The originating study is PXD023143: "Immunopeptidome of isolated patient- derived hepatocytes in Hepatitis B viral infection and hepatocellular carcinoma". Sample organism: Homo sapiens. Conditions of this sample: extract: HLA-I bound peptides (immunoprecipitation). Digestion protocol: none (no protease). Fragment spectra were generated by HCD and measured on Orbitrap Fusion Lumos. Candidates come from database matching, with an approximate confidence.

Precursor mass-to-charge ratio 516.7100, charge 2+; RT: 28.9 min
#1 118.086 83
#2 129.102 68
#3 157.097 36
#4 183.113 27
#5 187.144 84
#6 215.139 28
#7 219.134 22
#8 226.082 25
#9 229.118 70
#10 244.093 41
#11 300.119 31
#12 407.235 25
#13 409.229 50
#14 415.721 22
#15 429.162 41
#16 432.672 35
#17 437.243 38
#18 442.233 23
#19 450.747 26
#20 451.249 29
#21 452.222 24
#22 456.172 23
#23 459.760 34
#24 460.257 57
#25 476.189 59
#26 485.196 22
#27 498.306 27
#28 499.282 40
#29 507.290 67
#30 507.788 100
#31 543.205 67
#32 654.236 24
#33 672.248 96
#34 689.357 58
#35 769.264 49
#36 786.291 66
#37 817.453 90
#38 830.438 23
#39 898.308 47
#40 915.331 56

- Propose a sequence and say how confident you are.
  1. SPDENENEV (prob. 0.98)

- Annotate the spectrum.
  {"y_1": 118.09, "b_3": 300.12, "b_4": 429.16, "b_5": 543.21, "b_6": 672.25, "b_7": 786.29, "b_8": 915.33, "y_2-H2O": 229.12, "b_6-H2O": 654.24, "b_7-NH3": 769.26, "b_8-NH3": 898.31, "a_2": 157.10, "internal PDEN": 456.17}